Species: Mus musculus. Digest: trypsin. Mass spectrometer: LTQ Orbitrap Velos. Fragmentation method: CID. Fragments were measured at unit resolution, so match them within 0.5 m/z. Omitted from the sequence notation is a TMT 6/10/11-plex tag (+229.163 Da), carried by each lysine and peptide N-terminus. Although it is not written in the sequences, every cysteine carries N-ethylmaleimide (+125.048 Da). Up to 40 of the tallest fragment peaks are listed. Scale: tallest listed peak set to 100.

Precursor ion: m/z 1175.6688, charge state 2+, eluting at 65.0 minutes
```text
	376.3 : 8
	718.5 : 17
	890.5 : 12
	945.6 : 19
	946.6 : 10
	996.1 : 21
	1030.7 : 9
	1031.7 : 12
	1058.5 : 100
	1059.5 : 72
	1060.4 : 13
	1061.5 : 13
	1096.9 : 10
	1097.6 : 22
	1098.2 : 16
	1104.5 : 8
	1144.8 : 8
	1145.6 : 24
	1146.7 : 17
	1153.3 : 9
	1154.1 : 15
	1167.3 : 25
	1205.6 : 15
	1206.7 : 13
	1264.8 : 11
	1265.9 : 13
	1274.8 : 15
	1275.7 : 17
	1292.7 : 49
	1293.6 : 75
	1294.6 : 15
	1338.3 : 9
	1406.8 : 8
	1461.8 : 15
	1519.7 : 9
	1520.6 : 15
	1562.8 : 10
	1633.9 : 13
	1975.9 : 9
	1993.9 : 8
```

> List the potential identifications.
MKLNISFPATGCQK
Match probability: 99%
Could also be: -

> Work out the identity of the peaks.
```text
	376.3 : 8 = y1
	718.5 : 17 = b2
	890.5 : 12 = y5
	945.6 : 19 = b4
	946.6 : 10 = b4+i
	996.1 : 21 = ?
	1030.7 : 9 = a5
	1031.7 : 12 = ?
	1058.5 : 100 = y7
	1059.5 : 72 = y7+i
	1060.4 : 13 = ?
	1061.5 : 13 = ?
	1096.9 : 10 = ?
	1097.6 : 22 = ?
	1098.2 : 16 = ?
	1104.5 : 8 = ?
	1144.8 : 8 = ?
	1145.6 : 24 = b6
	1146.7 : 17 = b6+i
	1153.3 : 9 = ?
	1154.1 : 15 = ?
	1167.3 : 25 = ?
	1205.6 : 15 = y8
	1206.7 : 13 = y8+i
	1264.8 : 11 = ?
	1265.9 : 13 = ?
	1274.8 : 15 = b7-H2O
	1275.7 : 17 = b7-NH3
	1292.7 : 49 = b7 or y9
	1293.6 : 75 = ?
	1294.6 : 15 = ?
	1338.3 : 9 = ?
	1406.8 : 8 = ?
	1461.8 : 15 = ?
	1519.7 : 9 = y11
	1520.6 : 15 = ?
	1562.8 : 10 = ?
	1633.9 : 13 = ?
	1975.9 : 9 = ?
	1993.9 : 8 = ?
```

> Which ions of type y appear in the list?
y1, y5, y7, y8 and y11.

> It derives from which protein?
Small ribosomal subunit protein eS6 (Rps6, P62754), residues 1 to 14.

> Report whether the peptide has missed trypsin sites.
No cut occurred after K2, so the count is 1.